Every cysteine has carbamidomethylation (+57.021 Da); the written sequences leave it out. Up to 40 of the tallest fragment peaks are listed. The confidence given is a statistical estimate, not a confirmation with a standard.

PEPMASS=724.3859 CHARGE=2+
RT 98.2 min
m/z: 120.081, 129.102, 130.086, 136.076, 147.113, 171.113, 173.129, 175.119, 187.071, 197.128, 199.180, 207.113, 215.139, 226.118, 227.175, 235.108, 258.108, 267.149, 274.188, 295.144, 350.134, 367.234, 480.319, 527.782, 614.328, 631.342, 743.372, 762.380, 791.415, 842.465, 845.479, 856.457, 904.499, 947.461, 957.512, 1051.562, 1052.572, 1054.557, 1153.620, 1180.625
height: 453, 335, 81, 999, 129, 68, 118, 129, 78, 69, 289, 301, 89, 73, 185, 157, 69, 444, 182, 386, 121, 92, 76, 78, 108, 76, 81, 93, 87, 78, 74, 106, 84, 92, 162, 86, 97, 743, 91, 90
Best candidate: FFVPTLEYLYR - 0.99
Chemical formula: C73H102N14O17
Error: +1.7 ppm
Explained intensity: 55%
Cleavages seen: 7 of 10
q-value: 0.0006
From protein: EDD domain protein, DegV family (Ferpe_0892, H9UBW1)
Location: 154-164
Protein's organism: Fervidobacterium pennivorans
Measured neutral mass: 1446.757 Da
Peak annotations:
175.12 y1
614.33 y4
743.37 y5
856.46 y6
957.51 y7
1054.56 y8
527.78 y8^2+
1153.62 y9
295.14 b2
267.15 a2
197.13 int VP
215.14 int TL
120.08 imm. F
136.08 imm. Y

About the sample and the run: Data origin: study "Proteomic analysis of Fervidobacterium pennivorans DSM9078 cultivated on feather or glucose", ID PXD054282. The sample was taken from Fervidobacterium pennivorans DSM 9078. Peptides were generated by digestion with trypsin. Instrument | Orbitrap Exploris 480.